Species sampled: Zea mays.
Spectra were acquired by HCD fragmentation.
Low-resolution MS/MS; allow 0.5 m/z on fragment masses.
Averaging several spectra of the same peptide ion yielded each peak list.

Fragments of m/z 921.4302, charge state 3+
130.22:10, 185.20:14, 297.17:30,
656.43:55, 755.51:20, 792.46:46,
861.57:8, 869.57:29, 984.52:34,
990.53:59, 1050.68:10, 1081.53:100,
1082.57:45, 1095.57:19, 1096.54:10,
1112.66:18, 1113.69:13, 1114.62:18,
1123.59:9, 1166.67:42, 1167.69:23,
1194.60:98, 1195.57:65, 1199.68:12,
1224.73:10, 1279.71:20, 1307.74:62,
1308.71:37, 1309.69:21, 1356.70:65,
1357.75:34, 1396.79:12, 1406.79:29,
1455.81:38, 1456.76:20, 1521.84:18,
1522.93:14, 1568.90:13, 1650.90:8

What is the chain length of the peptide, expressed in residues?
The peptide has 23 residues.

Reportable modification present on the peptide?
Yes, it has carbamidomethylation on C8.

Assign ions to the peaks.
[(656.43, "y6"), (755.51, "y7 +V"), (869.57, "y8 +N"), (984.52, "y9 +D"), (1112.66, "y10 +Q"), (1356.70, "y12 +DE"), (1455.81, "y13 +V"), (1568.90, "y14 +L"), (792.46, "b6"), (1081.53, "b8 +EC[Carbamidomethyl]"), (1194.60, "b9 +I"), (1307.74, "b10 +L"), (1406.79, "b11 +V"), (1521.84, "b12 +D"), (1650.90, "b13 +E"), (130.22, "y1-NH3"), (1095.57, "y10-NH3"), (1224.73, "y11-NH3"), (1166.67, "a9"), (1279.71, "a10"), (1082.57, "b8 M+1"), (1096.54, "y10-NH3 M+1"), (1113.69, "y10 M+1"), (1195.57, "b9 M+1"), (1357.75, "y12 M+1"), (1456.76, "y13 M+1"), (1522.93, "b12 M+1")]

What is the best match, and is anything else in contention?
RLMFEDEC[Carbamidomethyl]ILVDEQDNVVGHESK
Est. probability: 99%